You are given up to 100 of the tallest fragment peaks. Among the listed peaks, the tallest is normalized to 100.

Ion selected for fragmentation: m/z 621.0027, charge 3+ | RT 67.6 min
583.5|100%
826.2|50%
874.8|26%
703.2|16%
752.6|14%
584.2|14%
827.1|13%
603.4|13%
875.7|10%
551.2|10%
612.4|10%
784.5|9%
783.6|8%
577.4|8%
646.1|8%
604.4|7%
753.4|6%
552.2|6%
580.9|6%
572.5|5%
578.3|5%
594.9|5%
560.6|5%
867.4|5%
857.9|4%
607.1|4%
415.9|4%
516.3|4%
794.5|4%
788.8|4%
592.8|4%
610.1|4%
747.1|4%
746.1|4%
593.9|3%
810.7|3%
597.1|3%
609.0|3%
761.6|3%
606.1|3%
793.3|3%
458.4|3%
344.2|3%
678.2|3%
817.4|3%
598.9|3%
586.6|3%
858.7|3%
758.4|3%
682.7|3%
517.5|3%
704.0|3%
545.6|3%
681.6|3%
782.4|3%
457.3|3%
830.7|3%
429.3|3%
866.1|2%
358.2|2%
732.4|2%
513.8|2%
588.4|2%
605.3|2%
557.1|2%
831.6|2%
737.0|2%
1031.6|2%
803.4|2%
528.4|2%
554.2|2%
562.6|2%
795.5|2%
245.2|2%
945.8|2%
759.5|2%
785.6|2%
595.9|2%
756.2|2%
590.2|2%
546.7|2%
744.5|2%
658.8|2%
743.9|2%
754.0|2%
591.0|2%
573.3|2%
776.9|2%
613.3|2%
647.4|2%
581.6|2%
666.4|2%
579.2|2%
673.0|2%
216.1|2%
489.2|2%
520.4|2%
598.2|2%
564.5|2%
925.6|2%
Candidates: {"LPFVDESKDAIEKIEK": "99%"}
Modifications: none | Monoisotopic mass: 1859.9880 Da | Matched intensity: 43% | Neutral mass: 1859.986 Da | Residues whose order the peaks leave open: D5-D9, A10-K16
Assigned peaks:
* 358.2 = b3
* 457.3 = b4
* 551.2 = y14^3
* 577.4 = y15-H2O^3
* 583.5 = y15^3
* 703.2 = y12^2
* 752.6 = y13^2
* 784.5 = b14-H2O^2
* 826.2 = y14^2
* 874.8 = y15^2
* 1031.6 = b9

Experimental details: Sample organism: Clostridioides difficile 050-P50-2011. The sample: material: cells (cytoplasmic proteome); genotype: wild type; treatment: low iron; dose: 0.2 µM iron; time: exponential growth phase; medium: Clostridium difficile minimal medium (CDMM). Digest: trypsin. MS2 spectra: CID, acquired on LTQ Orbitrap Elite. The fragment scans are low resolution (about ±0.5 m/z).